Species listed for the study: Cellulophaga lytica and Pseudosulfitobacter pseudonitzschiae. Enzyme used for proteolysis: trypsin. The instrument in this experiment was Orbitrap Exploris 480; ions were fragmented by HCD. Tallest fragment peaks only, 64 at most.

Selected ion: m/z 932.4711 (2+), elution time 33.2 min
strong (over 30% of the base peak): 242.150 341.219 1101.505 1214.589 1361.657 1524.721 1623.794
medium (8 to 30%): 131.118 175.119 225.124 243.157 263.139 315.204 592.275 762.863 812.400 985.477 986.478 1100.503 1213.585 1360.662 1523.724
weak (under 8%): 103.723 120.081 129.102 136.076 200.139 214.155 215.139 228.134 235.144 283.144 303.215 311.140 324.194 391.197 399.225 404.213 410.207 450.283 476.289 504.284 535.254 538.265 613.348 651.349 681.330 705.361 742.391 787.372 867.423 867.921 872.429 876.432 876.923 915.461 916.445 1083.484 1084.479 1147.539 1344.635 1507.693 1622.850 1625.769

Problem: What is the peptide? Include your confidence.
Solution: IQVYFIDNEEYFKR
Posterior probability: 0.99

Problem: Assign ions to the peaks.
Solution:
175.12  y1 +R
303.22  y2 +K
450.28  y3 +F
613.35  y4 +Y
742.39  y5 +E
985.48  y7 +NE
1100.50  y8 +D
1213.59  y9 +I
1360.66  y10 +F
1523.72  y11 +Y
242.15  b2 +IQ
341.22  b3 +V
504.28  b4 +Y
651.35  b5 +F
1083.48  y8-NH3
867.42  y13-NH3++
225.12  b2-NH3
324.19  b3-NH3
214.16  a2
476.29  a4
391.20  int QVY
410.21  int VYF
538.27  int QVYF
120.08  immonium F
136.08  immonium Y
867.92  y13-NH3++ isotope
1084.48  y8-NH3 isotope

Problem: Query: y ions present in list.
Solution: y1, y2, y3, y4, y5, y7, y8, y9, y10 and y11.